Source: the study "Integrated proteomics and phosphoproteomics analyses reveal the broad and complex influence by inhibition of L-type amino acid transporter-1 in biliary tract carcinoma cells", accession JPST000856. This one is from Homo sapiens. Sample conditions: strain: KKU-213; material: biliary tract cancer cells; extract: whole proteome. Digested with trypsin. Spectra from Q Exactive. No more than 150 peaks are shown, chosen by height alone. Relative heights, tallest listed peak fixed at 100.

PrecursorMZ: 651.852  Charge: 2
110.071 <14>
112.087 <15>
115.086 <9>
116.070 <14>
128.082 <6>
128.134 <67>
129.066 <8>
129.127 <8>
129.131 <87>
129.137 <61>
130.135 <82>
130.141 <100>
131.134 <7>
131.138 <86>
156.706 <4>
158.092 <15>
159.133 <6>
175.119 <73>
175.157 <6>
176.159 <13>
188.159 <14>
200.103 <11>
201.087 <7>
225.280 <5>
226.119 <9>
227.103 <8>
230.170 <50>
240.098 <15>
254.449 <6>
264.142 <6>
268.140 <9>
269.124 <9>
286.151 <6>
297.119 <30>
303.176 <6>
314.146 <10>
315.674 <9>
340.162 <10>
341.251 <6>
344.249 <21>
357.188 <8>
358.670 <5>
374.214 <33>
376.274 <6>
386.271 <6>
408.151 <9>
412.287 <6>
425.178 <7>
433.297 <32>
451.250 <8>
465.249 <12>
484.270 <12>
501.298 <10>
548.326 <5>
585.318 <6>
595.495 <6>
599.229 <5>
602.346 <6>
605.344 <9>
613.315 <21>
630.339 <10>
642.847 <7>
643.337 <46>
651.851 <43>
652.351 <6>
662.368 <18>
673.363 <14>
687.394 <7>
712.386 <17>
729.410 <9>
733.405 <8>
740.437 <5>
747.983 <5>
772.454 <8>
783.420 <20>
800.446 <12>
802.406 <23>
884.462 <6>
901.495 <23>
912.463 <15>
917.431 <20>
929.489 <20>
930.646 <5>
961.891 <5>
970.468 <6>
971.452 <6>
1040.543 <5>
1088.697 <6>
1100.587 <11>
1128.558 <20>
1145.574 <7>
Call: [+229.1629]-RDEVAEAQR
Confidence in the match: 0.99
Modified residues: a TMT 6/10/11-plex tag on the N-terminus | Chemical formula: C50[13C]4H92N17[15N]O19 | Monoisotopic mass: 1301.6891 Da | Backbone bonds with an ion: 8 of 8 | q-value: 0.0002 | Species: Homo sapiens | Observed mass: 1301.689 Da
Annotation: 175.119 y1, 303.176 y2, 374.214 y3, 673.363 y6, 802.406 y7, 917.431 y8, 386.271 b1, 501.298 b2, 630.339 b3, 729.410 b4, 800.446 b5, 929.489 b6, 465.249 b6++, 158.092 y1-NH3, 286.151 y2-NH3, 357.188 y3-NH3, 484.270 b2-NH3, 613.315 b3-NH3, 712.386 b4-NH3, 783.420 b5-NH3, 912.463 b6-NH3, 602.346 a3, 772.454 a5, 901.495 a6, 642.847 precursor-H2O++, 643.337 precursor-NH3++, 651.851 precursor++, 200.103 int(AQ), 201.087 int(AE), 112.087 immonium R-NH3, 230.170 intact tag, 128.134 tag reporter, 129.127 tag reporter, 129.131 tag reporter, 129.137 tag reporter, 130.135 tag reporter, 130.141 tag reporter, 131.134 tag reporter, 131.138 tag reporter, 652.351 precursor++ iso1